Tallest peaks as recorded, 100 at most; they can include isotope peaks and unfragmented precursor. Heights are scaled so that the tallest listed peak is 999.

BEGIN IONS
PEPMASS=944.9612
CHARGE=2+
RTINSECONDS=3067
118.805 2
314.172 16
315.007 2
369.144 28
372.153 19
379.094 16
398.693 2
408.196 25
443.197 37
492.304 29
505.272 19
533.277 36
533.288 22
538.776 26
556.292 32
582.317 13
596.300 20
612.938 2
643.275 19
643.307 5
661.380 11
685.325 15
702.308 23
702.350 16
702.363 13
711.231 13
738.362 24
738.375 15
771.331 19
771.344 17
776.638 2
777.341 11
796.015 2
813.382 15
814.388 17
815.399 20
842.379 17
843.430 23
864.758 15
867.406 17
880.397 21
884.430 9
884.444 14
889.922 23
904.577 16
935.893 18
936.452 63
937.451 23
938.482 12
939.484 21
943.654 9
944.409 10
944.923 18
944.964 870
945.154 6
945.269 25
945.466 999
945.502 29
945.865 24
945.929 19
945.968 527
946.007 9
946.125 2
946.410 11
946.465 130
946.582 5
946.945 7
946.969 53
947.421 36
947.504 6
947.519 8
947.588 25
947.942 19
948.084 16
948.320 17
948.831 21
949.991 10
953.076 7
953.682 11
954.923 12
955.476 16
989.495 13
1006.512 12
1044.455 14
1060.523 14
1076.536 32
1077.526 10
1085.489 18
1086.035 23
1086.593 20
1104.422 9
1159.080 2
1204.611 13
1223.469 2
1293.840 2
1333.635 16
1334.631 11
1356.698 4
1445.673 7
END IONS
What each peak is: 533.29 = y4, 661.38 = y5, 1076.54 = y10, 538.78 = y10(2+), 1204.61 = y11, 1333.64 = y12, 314.17 = b3, 556.29 = b5, 884.43 = b8, 955.48 = b9, 1445.67 = y13-NH3, 867.41 = b8-NH3, 936.45 = parent-NH3(2+), 1334.63 = y12+i
Likeliest peptide: LAELEEQAASADKPNFR
Certainty: very strong, 99%
PTMs: none
Formula: C81H129N23O29
Mass error: -13.1 ppm
Share of listed intensity explained: 7%
Bonds covered: 8 of 16
Measured neutral mass: 1887.908 Da

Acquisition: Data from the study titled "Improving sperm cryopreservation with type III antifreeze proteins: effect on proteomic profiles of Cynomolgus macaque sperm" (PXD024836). Conditions of this sample: organism: Macaca fascicularis; material: sperm. Protease for the digest: trypsin. For these measurements the instrument was timsTOF Pro.